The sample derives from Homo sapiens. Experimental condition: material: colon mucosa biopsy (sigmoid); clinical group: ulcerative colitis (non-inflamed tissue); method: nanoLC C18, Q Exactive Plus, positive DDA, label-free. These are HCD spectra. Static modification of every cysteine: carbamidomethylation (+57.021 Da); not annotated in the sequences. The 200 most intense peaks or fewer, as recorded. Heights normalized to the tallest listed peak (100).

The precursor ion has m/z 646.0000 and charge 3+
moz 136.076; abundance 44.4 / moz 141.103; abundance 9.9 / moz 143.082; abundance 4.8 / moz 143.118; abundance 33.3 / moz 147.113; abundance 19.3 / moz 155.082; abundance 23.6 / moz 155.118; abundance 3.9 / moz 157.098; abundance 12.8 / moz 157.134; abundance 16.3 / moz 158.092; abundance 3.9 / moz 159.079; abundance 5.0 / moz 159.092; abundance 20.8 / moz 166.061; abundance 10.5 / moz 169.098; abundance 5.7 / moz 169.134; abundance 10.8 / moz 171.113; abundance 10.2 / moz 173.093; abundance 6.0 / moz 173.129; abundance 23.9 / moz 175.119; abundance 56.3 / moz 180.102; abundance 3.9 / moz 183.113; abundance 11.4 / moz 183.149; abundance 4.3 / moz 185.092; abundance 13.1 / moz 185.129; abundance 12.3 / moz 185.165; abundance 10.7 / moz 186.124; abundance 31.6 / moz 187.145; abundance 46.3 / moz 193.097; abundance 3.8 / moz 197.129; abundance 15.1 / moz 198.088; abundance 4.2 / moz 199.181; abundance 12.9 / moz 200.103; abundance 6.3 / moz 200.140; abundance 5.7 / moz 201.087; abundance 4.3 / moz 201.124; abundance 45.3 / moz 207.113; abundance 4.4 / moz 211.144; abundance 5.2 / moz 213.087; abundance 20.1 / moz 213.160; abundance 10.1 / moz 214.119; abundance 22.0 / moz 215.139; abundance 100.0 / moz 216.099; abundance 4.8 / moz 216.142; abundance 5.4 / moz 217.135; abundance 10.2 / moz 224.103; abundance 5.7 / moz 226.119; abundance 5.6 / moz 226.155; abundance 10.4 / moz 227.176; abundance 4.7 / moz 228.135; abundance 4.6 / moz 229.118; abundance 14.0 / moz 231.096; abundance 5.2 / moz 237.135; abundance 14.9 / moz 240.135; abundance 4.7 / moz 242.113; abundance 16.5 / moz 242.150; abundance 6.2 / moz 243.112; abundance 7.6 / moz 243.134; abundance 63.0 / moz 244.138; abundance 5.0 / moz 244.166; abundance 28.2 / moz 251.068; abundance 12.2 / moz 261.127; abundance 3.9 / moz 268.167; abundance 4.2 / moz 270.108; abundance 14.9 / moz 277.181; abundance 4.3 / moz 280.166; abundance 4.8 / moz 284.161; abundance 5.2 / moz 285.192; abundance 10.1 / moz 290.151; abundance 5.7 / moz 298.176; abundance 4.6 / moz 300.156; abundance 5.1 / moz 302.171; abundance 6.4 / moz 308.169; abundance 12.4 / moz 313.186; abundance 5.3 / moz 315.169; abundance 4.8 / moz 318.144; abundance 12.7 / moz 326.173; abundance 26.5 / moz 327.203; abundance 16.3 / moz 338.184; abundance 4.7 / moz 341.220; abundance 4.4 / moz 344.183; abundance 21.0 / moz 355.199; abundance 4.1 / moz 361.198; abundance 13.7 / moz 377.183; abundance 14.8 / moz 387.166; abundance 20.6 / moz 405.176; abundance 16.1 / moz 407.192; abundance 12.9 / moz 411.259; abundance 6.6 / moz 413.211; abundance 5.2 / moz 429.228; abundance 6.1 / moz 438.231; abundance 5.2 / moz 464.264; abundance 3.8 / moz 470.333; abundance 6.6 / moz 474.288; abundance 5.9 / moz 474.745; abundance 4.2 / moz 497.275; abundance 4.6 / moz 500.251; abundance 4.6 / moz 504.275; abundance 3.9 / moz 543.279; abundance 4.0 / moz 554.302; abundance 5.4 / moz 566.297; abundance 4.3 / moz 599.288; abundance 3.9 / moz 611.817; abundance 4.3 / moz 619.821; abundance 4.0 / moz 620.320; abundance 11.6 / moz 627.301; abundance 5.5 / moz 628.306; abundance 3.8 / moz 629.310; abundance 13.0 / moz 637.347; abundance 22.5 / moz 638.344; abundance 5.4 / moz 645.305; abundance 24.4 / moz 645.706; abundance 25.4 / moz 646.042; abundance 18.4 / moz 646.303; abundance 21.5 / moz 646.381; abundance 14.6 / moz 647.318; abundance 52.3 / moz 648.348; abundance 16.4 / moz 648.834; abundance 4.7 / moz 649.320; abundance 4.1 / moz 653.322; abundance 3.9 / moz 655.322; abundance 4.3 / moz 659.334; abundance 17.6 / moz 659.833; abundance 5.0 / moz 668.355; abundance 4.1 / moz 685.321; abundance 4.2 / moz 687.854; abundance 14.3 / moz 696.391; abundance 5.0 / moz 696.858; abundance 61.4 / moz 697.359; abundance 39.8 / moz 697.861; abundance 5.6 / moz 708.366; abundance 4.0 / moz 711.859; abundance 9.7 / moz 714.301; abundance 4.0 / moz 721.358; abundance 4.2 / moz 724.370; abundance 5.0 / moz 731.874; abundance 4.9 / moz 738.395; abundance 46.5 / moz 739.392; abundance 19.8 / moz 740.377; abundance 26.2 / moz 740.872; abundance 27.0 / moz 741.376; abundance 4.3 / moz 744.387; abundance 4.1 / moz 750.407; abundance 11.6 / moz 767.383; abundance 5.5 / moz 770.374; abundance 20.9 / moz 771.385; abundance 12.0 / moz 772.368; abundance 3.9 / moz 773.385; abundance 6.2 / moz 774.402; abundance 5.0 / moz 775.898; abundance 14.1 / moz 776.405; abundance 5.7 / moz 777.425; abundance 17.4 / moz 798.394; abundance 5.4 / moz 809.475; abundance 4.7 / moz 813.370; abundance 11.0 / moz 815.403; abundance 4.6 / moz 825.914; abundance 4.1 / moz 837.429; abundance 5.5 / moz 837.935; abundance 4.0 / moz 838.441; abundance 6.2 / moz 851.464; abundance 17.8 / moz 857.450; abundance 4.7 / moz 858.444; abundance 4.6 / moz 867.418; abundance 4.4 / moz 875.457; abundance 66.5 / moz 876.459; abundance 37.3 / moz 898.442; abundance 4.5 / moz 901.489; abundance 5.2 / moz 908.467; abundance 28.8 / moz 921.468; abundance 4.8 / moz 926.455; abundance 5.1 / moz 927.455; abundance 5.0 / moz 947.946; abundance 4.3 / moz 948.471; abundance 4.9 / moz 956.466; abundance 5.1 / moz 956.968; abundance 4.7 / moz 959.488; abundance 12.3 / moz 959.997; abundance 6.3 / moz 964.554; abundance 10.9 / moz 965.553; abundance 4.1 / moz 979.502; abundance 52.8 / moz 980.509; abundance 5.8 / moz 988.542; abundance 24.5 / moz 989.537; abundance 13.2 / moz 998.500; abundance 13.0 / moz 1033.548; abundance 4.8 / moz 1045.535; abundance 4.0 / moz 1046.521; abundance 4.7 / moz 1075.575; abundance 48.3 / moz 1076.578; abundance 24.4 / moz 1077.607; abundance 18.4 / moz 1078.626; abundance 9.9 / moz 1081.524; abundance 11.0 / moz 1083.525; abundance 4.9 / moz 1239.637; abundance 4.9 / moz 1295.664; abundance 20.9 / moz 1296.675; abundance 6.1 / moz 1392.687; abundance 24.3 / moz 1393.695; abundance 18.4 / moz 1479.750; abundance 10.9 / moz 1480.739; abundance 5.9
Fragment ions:
mz,ion
175.119,y1 +R
361.198,y2 +W
474.288,y3 +L
637.347,y4 +Y
738.395,y5 +T
875.457,y6 +H
438.231,y6++
988.542,y7 +I
1075.575,y8 +S
619.821,y9++ +Y
1295.664,y10 +G
696.858,y11++ +P
1479.750,y12 +S
740.377,y12++
243.134,b2 +LE
344.183,b3 +T
948.471,b9
731.874,b13++
158.092,y1-NH3
620.320,y4-NH3
721.358,y5-NH3
857.450,y6-H2O
429.228,y6-H2O++
687.854,y11-H2O++
838.441,y14-H2O++
326.173,b3-H2O
215.139,a2
155.082,int(PG)
157.098,int(SP-CO)
173.129,int(IS-CO)
183.113,int(IS-H2O)
185.092,int(SP)
201.124,int(IS)
213.087,int(ET-H2O)
224.103,int(SPG-H2O)
231.096,int(ET)
242.113,int(SPG)
280.166,int(ISP-H2O)
284.161,int(TIS-H2O)
298.176,int(ISP)
302.171,int(TIS)
318.144,int(PGY)
338.184,int(SIH)
355.199,int(ISPG)
405.176,int(SPGY)
655.322,int(PGYSIH)
136.076,immonium Y
159.092,immonium W
216.142,a2 M+1
244.138,b2 M+1
697.359,y11++ M+1
697.861,y11++ M+2
739.392,y5 M+1
740.872,y12++ M+1
741.376,y12++ M+2
876.459,y6 M+1
989.537,y7 M+1
1076.578,y8 M+1
1296.675,y10 M+1
Putative peptide: LETISPGYSIHTYLWR (prob. 90%)
Modified residues: none; Intensity explained: 46%; Cleavages seen: 14 of 15; From protein: Lysosomal acid glucosylceramidase (GBA1, P04062); Taxon: Homo sapiens; Neutral mass: 1934.978 Da; Residues whose order the peaks leave open: L1-E2